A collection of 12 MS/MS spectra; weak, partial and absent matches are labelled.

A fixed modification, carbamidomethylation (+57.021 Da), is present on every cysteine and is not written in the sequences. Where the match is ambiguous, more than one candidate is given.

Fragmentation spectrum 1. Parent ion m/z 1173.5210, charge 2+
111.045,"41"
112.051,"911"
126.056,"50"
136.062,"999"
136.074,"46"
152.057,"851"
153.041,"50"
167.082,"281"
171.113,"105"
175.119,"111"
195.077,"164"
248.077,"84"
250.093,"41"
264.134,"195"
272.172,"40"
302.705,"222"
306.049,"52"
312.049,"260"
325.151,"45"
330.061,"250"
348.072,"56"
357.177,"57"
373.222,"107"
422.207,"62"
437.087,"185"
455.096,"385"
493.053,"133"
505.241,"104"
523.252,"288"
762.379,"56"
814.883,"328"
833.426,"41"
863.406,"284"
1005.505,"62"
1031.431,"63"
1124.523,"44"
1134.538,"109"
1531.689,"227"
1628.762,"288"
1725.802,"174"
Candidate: TPTGPS[+79.9663]PPPANDETAASSTNPTR (likely); T[+79.9663]PTGPSPPPANDETAASSTNPTR (long shot)
The doubt is over which residue is modified.
Explained peaks, assuming the first: a(2) (171.11), y(1) (175.12), b(4) (357.18), y(3) (373.22), b(6)-H3PO4 (523.25), y(7) (762.38), y(16)^2 (814.88), y(8) (833.43), y(17)^2 (863.41), y(10) (1005.51), precursor-H3PO4^2 (1124.52), y(11) (1134.54), y(15) (1531.69), y(16) (1628.76), y(17) (1725.80)

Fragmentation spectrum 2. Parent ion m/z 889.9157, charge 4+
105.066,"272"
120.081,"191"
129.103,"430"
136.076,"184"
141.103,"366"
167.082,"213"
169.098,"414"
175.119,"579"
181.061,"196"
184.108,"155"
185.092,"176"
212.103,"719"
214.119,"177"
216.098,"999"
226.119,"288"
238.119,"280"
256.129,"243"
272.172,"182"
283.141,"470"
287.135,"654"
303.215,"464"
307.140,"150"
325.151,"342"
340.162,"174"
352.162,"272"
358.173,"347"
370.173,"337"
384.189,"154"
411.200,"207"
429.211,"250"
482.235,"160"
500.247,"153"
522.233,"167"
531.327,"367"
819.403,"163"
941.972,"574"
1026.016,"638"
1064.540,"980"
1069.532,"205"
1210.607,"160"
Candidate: SQAAAASGASS[+79.9663]PAPNASPAPASSAYNKPYTGDVEKR (likely); SQAAAASGAS[+79.9663]SPAPNASPAPASSAYNKPYTGDVEKR (long shot)
The doubt is over which residue is modified.
Explained peaks, assuming the first: imm(Y) (136.08), int(PA-CO) (141.10), int(SP-H2O) (167.08), int(PA) (169.10), y(1) (175.12), int(PN-CO) (184.11), int(SP) (185.09), int(PN) (212.10), int(AAA) (214.12), b(2) (216.10), int(ASP-H2O) (238.12), int(ASP) (256.13), int(APN) (283.14), b(3) (287.14), y(2) (303.22), b(4)-H2O (340.16), b(4) (358.17), int(PNAS) (370.17), b(5)-H2O (411.20), b(5) (429.21), b(6)-H2O (482.24), b(6) (500.25), y(4) (531.33), y(17)^2 (941.97), y(19)^2 (1026.02), y(9) (1064.54), y(20)^2 (1069.53), y(23)^2 (1210.61)

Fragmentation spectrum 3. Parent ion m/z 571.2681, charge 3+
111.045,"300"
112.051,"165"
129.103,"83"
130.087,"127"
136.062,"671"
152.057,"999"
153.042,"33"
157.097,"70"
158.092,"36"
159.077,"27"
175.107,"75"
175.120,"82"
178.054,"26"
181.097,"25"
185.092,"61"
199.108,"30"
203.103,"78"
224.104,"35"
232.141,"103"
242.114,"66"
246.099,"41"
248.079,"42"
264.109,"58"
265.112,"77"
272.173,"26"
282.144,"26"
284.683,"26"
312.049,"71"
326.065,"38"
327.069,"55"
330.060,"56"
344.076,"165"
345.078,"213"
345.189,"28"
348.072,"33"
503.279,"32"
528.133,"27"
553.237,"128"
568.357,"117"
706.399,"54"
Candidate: TTDDYSVNDPLGMKR (toss-up)
Explained peaks: y(1)-NH3 (158.09), a(2) (175.11), y(1) (175.12), b(2)-H2O (185.09), b(2) (203.10)

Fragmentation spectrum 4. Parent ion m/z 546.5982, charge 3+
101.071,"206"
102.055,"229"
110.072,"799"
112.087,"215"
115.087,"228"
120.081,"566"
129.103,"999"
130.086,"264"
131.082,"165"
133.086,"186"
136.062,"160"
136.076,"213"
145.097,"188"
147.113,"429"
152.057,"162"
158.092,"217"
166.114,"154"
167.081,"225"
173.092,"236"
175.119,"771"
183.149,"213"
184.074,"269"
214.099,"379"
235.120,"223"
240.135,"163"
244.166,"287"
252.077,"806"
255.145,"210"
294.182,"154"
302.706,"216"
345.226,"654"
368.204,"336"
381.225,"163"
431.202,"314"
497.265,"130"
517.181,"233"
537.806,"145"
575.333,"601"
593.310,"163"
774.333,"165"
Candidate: ARAS[+79.9663]PAGTAAEPPHPK (very likely)
Intensity explained: 37%; Residues whose order the peaks leave open: A1-E11
Explained peaks: imm(E) (102.06), imm(H) (110.07), imm(R-NH3) (112.09), y(1)-H2O (129.10), y(1)-NH3 (130.09), y(1) (147.11), y(2) (244.17), b(4)-H3PO4 (368.20), y(3) (381.23), y(5) (575.33), b(7)-H3PO4 (593.31), b(8)-H2O (774.33)

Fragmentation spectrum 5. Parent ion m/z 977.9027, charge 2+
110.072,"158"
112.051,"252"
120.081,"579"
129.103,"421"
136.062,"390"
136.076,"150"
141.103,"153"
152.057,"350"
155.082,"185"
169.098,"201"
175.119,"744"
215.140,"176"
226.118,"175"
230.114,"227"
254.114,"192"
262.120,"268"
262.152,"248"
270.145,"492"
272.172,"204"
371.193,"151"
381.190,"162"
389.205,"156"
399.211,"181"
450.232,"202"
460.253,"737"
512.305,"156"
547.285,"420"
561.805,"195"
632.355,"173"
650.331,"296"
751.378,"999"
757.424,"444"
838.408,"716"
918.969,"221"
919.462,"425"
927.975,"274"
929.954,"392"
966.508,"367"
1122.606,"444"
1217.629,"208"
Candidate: FGGFS[+79.9663]PSS[+79.9663]PSSPLSPTSR (long shot); FGGFS[+79.9663]PSSPSS[+79.9663]PLSPTSR (long shot); FGGFSPSS[+79.9663]PSS[+79.9663]PLSPTSR (long shot); FGGFS[+79.9663]PS[+79.9663]SPSSPLSPTSR (long shot)
The doubt is over which residue is modified.
Explained peaks, assuming the first: imm(F) (120.08), y(1) (175.12), b(3) (262.12), y(2) (262.15), y(4) (460.25), y(5) (547.29), y(7) (757.42)

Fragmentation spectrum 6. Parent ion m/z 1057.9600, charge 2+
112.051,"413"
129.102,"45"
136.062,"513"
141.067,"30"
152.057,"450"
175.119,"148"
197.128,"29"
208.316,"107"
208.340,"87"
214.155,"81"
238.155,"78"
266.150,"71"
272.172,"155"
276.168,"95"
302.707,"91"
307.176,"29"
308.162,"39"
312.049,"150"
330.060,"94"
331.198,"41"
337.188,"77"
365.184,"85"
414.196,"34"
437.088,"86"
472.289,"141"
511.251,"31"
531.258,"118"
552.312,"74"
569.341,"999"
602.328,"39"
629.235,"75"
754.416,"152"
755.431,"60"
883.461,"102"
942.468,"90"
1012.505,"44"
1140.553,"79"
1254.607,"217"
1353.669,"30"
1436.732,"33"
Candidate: QLT[+79.9663]GTT[+79.9663]VNQEEGQPPVTR (toss-up); QLTGT[+79.9663]T[+79.9663]VNQEEGQPPVTR (long shot); QLT[+79.9663]GT[+79.9663]TVNQEEGQPPVTR (long shot)
The doubt is over which residue is modified.
Explained peaks, assuming the first: y(1) (175.12), int(PV) (197.13), a(2) (214.16), y(2) (276.17), y(4) (472.29), y(5)-NH3 (552.31), y(5) (569.34), y(7) (754.42), y(8) (883.46), y(9) (1012.51), y(10) (1140.55), y(11) (1254.61), y(12) (1353.67), y(13)-H3PO4 (1436.73)

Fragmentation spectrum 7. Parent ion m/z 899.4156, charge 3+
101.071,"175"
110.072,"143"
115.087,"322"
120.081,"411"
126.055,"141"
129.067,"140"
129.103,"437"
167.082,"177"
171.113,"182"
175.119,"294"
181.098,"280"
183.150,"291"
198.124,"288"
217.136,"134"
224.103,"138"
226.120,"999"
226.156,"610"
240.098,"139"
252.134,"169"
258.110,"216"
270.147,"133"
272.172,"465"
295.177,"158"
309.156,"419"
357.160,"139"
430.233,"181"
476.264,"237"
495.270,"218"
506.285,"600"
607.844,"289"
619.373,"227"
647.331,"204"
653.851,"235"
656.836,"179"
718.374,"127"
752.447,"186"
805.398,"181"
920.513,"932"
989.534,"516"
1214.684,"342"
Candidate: S[+79.9663]STPQMGGISGTSIPKS[+79.9663]PGFLPHPR (long shot); SST[+79.9663]PQMGGISGTSIPKS[+79.9663]PGFLPHPR (long shot); SSTPQMGGISGTS[+79.9663]IPKS[+79.9663]PGFLPHPR (long shot); SSTPQMGGIS[+79.9663]GTSIPKS[+79.9663]PGFLPHPR (long shot)
The doubt is over which residue is modified.
Explained peaks, assuming the first: imm(Q) (101.07), imm(H) (110.07), imm(F) (120.08), int(GI) (171.11), y(1) (175.12), int(PQ-CO) (198.12), int(PQ) (226.12), int(PK) (226.16), b(3)-H3PO4 (258.11), y(2) (272.17), int(PQM) (357.16), y(9)-H3PO4^2 (495.27), y(4) (506.29), y(11)-H3PO4^2 (607.84), y(5) (619.37), y(11)^2 (656.84), y(8) (920.51), y(9)-H3PO4 (989.53), y(11)-H3PO4 (1214.68)

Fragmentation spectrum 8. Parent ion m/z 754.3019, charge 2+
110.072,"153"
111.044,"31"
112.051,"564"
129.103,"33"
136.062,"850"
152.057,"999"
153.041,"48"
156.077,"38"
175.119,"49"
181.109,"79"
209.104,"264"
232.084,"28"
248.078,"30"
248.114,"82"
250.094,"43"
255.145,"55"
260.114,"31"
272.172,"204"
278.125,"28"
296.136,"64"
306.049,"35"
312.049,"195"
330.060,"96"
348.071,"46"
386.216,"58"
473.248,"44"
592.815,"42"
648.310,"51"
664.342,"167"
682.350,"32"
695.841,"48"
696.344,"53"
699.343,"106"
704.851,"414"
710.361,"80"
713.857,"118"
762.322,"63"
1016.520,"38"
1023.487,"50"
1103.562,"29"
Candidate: HASPTAT[+79.9663]PPES[+79.9663]PR (toss-up); HASPT[+79.9663]ATPPES[+79.9663]PR (long shot); HAS[+79.9663]PTATPPES[+79.9663]PR (long shot)
The doubt is over which residue is modified.
Explained peaks, assuming the first: imm(H) (110.07), y(1) (175.12), a(2) (181.11), b(2) (209.10), y(2)-NH3 (255.15), y(2) (272.17), b(3)-H2O (278.13), b(3) (296.14), b(7)-H3PO4 (648.31), y(6)-H3PO4 (664.34), y(6) (762.32)

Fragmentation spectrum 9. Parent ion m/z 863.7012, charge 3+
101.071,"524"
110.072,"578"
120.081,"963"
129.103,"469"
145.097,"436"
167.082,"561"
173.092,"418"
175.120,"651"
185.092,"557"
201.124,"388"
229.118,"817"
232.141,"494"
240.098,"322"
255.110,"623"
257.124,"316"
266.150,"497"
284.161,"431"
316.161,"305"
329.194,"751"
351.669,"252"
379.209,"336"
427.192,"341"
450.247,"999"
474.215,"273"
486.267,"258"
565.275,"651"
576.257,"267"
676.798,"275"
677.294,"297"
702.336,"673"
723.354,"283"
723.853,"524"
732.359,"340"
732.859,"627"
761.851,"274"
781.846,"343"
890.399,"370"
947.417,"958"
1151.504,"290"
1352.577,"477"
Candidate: TAS[+79.9663]GQSAQQQGLGGSGFGGMHDAFGR (toss-up); TASGQS[+79.9663]AQQQGLGGSGFGGMHDAFGR (toss-up)
The doubt is over which residue is modified.
Explained peaks, assuming the first: imm(Q) (101.07), imm(H) (110.07), imm(F) (120.08), a(2) (145.10), b(2) (173.09), y(1) (175.12), y(2) (232.14), int(QQ) (257.12), y(6)^2 (351.67), y(3) (379.21), b(5)-H3PO4 (427.19), y(4) (450.25), y(9)^2 (474.22), y(5) (565.28), y(11)^2 (576.26), y(14)^2 (676.80), y(14)^2+i (677.29), y(6) (702.34), y(16)^2 (761.85), y(8) (890.40), y(9) (947.42), y(11) (1151.50), y(14) (1352.58)

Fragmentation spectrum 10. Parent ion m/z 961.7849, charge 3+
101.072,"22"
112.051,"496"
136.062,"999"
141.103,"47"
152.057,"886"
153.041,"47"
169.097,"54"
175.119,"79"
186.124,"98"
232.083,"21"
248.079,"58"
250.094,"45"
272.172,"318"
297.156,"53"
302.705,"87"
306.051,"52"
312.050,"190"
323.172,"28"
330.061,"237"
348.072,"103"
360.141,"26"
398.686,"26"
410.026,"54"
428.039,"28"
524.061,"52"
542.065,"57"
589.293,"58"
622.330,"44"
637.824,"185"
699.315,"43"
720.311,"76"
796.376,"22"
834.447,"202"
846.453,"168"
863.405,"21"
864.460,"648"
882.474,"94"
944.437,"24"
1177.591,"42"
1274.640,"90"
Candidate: LPSANM[+15.9949]S[+79.9663]PPPPQPAQPPQQQQQQHR (toss-up); LPS[+79.9663]ANM[+15.9949]SPPPPQPAQPPQQQQQQHR (long shot)
The doubt is over which residue is modified.
Explained peaks, assuming the first: imm(Q) (101.07), y(1) (175.12), y(9)^2 (589.29), y(10)^2 (637.82), b(7)-H3PO4 (699.32), b(8)-H3PO4 (796.38), y(9) (1177.59), y(10) (1274.64)

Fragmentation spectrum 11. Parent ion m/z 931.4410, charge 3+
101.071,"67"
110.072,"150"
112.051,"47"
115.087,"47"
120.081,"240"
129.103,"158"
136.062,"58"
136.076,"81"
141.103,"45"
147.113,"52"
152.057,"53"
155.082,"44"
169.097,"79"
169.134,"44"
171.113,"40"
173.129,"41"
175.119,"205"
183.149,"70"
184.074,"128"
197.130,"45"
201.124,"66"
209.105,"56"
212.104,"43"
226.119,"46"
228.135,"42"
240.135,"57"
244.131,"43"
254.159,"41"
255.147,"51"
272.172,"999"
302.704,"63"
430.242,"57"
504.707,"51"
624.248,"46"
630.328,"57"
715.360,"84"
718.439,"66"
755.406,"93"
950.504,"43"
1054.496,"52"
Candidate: HAS[+79.9663]RNSFQSTSAAGGLANSLGPTIDPR (long shot); HASRNS[+79.9663]FQSTSAAGGLANSLGPTIDPR (long shot); HASRNSFQSTSAAGGLANS[+79.9663]LGPTIDPR (long shot)
The doubt is over which residue is modified.
Explained peaks, assuming the first: imm(Q) (101.07), imm(H) (110.07), imm(F) (120.08), int(GP) (155.08), int(GL) (171.11), int(SL-CO) (173.13), y(1) (175.12), int(SL) (201.12), b(2) (209.11), int(GGL) (228.14), y(2)-NH3 (255.15), y(2) (272.17), b(8)^2 (504.71), y(7) (755.41)

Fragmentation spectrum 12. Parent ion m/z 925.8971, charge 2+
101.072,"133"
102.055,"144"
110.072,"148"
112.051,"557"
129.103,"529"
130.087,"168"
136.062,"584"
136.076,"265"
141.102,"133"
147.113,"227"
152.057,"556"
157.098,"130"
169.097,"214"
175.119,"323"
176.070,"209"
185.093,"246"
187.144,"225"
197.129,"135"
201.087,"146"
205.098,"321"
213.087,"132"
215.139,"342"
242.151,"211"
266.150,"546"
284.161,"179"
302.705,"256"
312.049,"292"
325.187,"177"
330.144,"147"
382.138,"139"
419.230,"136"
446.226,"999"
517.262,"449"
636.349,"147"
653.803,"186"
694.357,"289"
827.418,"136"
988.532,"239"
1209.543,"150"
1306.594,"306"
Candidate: LTS[+79.9663]YPSSCASSIAPSDK (likely); LT[+79.9663]SYPSSCASSIAPSDK (long shot)
The doubt is over which residue is modified.
Explained peaks, assuming the first: y(1)-H2O (129.10), y(1)-NH3 (130.09), imm(Y) (136.08), y(1) (147.11), a(2) (187.14), b(2)-H2O (197.13), b(2) (215.14), b(3)-H3PO4 (284.16), b(3) (382.14), y(4) (446.23), y(5) (517.26), y(13)^2 (653.80), y(12) (1209.54), y(13) (1306.59)

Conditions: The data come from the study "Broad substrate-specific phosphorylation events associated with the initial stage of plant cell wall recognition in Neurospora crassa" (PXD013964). Species: Neurospora crassa. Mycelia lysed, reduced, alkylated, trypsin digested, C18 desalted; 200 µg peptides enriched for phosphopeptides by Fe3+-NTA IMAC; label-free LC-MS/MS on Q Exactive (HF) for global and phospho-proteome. The sample was digested using trypsin.